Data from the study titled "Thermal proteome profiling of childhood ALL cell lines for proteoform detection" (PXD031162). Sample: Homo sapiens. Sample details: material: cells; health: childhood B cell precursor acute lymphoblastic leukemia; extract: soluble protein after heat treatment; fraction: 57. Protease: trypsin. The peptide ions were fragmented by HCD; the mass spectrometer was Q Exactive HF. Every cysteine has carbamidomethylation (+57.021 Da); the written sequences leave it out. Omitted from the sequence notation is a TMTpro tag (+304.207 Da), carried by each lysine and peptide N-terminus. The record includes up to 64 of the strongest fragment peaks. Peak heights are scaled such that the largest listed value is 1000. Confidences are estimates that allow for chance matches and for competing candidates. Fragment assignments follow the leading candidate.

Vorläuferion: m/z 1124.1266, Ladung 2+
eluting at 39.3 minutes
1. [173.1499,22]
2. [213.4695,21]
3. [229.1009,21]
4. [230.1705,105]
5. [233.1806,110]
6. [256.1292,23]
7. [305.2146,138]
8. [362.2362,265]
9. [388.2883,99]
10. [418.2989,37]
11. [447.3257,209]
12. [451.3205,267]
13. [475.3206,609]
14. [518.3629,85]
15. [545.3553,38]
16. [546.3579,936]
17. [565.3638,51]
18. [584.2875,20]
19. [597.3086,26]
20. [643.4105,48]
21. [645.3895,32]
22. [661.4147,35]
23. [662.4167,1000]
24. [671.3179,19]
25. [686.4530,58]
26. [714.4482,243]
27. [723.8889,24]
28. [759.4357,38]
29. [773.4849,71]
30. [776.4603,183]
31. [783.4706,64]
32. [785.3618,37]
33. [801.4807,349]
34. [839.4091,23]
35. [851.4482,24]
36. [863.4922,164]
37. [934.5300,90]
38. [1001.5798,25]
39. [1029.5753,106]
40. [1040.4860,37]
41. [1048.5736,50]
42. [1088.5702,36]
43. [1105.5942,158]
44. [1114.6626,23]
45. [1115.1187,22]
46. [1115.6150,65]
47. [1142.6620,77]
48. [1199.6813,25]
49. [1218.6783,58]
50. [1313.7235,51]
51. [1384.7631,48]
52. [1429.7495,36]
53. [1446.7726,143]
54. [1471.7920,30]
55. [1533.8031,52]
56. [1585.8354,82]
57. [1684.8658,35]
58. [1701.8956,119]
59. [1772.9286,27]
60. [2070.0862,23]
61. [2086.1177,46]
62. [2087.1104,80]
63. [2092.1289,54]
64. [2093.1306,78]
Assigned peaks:
  451.3205 y1 +K
  565.3638 y2 +N
  662.4167 y3 +P
  776.4603 y4 +N
  863.4922 y5 +S
  934.5300 y6 +A
  1048.5736 y7 +N
  1105.5942 y8 +G
  1218.6783 y9 +L
  1446.7726 y11 +PM
  723.8889 y11^2+
  1533.8031 y12 +S
  1701.8956 y14 +PA
  851.4482 y14^2+
  1772.9286 y15 +A
  362.2362 b1 +G
  475.3206 b2 +I
  546.3579 b3 +A
  643.4105 b4 +P
  714.4482 b5 +A
  801.4807 b6 +S
  1029.5753 b8 +PM
  1142.6620 b9 +L
  1199.6813 b10 +G
  1313.7235 b11 +N
  1384.7631 b12 +A
  1471.7920 b13 +S
  1585.8354 b14 +N
  645.3895 y3-17
  759.4357 y4-17
  1088.5702 y8-17
  1429.7495 y11-17
  1684.8658 y14-17
  783.4706 b6-18
  447.3257 a2
  518.3629 a3
  686.4530 a5
  773.4849 a6
  1001.5798 a8
  1114.6626 a9
  1115.1187 p-18^2+
  1115.6150 p-17^2+
  229.1009 int(PM)
  256.1292 int(PAS)
  584.2875 int(PMLGNA)
  597.3086 int(PASPML)
  305.2146 tag ion
Rank 1: GIAPASPMLGNASNPNK (secure)
PTMs: only the fixed ones
Chemical formula: C85[13C]14H165N23[15N]4O29S
Share of listed intensity explained: 88%
Bond coverage: 15 of 16
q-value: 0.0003
Protein match: MAP/microtubule affinity-regulating kinase 3 (MARK3, P27448)
Residues: 464-480
Species: Homo sapiens
Residues the ladder does not order: P7-M8